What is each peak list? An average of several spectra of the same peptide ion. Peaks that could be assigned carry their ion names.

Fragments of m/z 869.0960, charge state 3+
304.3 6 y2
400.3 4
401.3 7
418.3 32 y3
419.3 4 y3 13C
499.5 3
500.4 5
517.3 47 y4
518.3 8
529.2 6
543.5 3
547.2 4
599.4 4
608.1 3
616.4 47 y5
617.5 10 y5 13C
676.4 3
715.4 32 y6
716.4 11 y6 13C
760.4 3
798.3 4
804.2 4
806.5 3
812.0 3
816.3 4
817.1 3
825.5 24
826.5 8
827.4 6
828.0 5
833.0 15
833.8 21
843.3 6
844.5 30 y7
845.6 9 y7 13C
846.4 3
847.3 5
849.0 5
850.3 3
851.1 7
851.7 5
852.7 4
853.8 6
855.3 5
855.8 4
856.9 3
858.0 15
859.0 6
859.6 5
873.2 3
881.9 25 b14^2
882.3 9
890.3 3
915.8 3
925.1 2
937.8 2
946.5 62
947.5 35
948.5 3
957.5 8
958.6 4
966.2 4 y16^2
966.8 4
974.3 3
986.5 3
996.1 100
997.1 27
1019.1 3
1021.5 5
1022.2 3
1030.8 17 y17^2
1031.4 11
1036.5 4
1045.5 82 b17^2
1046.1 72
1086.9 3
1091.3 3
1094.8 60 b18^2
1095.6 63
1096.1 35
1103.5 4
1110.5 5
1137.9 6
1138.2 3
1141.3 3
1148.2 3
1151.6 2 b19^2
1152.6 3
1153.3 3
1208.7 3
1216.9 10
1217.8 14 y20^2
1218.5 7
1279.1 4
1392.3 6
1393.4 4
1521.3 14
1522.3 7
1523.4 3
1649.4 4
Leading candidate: (ac)-EC(cam)TLETLEEMLEKLEVVVNER [secure, 99%]
Elemental formula: C110H185N27O41S2; Calculated mass: 2604.2663 Da; Matched intensity: 35%; Backbone bonds with an ion: 9 of 20

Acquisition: Sample source (organism): Escherichia coli. Spectra were acquired by CID fragmentation. Fragment masses are of low resolution, good to about 0.5 m/z.